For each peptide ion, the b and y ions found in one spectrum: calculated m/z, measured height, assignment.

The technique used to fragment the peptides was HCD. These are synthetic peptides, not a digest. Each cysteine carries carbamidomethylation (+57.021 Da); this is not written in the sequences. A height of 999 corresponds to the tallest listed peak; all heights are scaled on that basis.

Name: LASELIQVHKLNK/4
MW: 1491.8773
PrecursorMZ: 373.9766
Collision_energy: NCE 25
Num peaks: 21
131.081 156 y2++
147.113 230 y1+
185.128 418 b2+
261.156 231 y2+
272.160 47 b3+
320.200 236 y5++
327.206 48 y8+++
369.735 301 y6++
374.240 195 y3+
401.203 574 b4+
433.764 649 y7++
490.306 999 y8++
496.282 170 b9++
502.335 229 y4+
514.287 313 b5+
546.848 691 y9++
611.369 280 y10++
639.394 546 y5+
654.885 334 y11++
738.462 316 y6+
866.521 106 y7+

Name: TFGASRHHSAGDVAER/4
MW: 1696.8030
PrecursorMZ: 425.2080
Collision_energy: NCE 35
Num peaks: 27
175.119 483 y1+
188.103 48 y3++
249.123 103 b2+
304.162 326 y2+
323.661 123 y6++
375.199 999 y3+
402.696 52 y8++
441.217 102 y12+++
447.720 59 b8++
464.896 45 y13+++
471.225 103 y9++
474.267 374 y4+
483.903 380 y14+++
491.236 72 b9++
532.926 195 y15+++
555.265 49 b11++
589.294 99 y5+
612.779 437 b12++
646.315 502 y6+
661.321 85 y12++
662.313 51 b13++
696.840 88 y13++
717.353 393 y7+
725.351 220 y14++
757.374 67 b7+
804.385 372 y8+
941.444 42 y9+

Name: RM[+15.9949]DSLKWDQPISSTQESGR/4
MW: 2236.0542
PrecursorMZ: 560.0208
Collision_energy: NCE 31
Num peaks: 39
175.119 75 y1+
232.140 63 y2+
253.605 20 b4++
288.640 34 y5++
304.144 14 b2+
319.172 348 y3+
339.164 45 y6++
382.680 14 y7++
392.854 71 b9+++
419.171 44 b3+
425.205 25 b10+++
448.215 605 y4+
462.899 12 b11+++
467.234 60 b7++
491.910 119 b12+++
506.203 62 b4+
524.748 226 b8++
531.265 35 y10++
540.266 23 y14+++
554.603 31 b14+++
576.274 435 y5+
588.777 999 b9++
619.287 349 b5+
637.303 77 b10++
640.304 14 b16+++
677.321 152 y6+
693.845 113 b11++
737.361 68 b12++
747.382 58 b6+
764.353 185 y7+
780.877 28 b13++
831.401 17 b14++
851.385 859 y8+
895.431 12 b15++
933.461 13 b7+
964.469 24 y9+
1048.488 21 b8+
1061.522 9 y10+
1176.547 22 b9+

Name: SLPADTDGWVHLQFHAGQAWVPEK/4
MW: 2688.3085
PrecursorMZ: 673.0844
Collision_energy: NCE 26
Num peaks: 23
147.113 52 y1+
201.123 235 b2+
373.208 267 y3+
472.277 36 y4+
549.951 59 y14+++
611.629 90 b17+++
664.008 105 y17+++
729.393 34 y6+
736.032 96 y19+++
755.894 70 y13++
774.375 226 y20+++
798.054 260 y21+++
824.423 117 y14++
830.405 999 y22+++
873.957 43 y15++
914.473 72 y8+
916.939 50 b17++
966.997 48 y16++
985.510 60 y9+
995.508 65 y17++
1053.021 47 y18++
1161.059 58 y20++
1196.577 40 y21++

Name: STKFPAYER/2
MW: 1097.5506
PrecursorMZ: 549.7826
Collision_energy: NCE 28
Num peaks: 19
175.119 36 y1+
189.087 30 b2+
281.155 6 b5++
304.162 9 y2+
317.182 92 b3+
318.161 15 y5++
391.695 13 y6++
455.743 175 y7++
464.250 259 b4+
467.225 11 y3+
506.267 31 y8++
538.262 26 y4+
561.303 4 b5+
632.340 3 b6+
635.315 999 y5+
782.383 434 y6+
795.404 2 b7+
910.478 86 y7+
924.446 3 b8+

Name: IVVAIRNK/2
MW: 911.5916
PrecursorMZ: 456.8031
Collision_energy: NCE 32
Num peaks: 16
147.113 35 y1+
213.160 405 b2+
261.156 18 y2+
265.674 6 y4++
301.193 37 y5++
312.228 39 b3+
350.727 195 y6++
383.265 12 b4+
400.261 83 y7++
417.257 40 y3+
530.341 129 y4+
601.378 441 y5+
652.450 7 b6+
700.446 999 y6+
766.493 6 b7+
799.515 143 y7+

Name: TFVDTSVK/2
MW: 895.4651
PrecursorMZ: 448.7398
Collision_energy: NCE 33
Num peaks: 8
147.113 269 y1+
246.181 93 y2+
249.123 343 b2+
333.213 77 y3+
434.261 288 y4+
549.288 414 y5+
648.356 999 y6+
795.425 145 y7+

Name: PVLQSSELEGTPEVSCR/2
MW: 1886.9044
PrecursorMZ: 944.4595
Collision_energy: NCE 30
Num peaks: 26
175.119 128 y1+
197.128 984 b2+
310.213 429 b3+
335.150 64 y2+
422.182 322 y3+
438.271 380 b4+
521.250 184 y4+
525.303 162 b5+
612.335 66 b6+
650.293 34 y5+
741.378 150 b7+
747.345 999 y6+
846.399 40 y15++
848.393 203 y7+
854.462 111 b8+
905.415 917 y8+
983.504 139 b9+
1034.457 690 y9+
1040.526 42 b10+
1141.573 59 b11+
1147.541 470 y10+
1276.584 234 y11+
1363.616 417 y12+
1450.648 772 y13+
1578.706 305 y14+
1691.791 186 y15+

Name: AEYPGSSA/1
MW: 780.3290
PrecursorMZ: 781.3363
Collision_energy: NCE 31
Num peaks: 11
177.087 20 y2+
201.087 75 b2+
264.119 46 y3+
321.140 23 y4+
364.150 39 b3+
418.193 999 y5+
461.203 6 b4+
518.225 9 b5+
581.257 179 y6+
605.257 14 b6+
692.289 10 b7+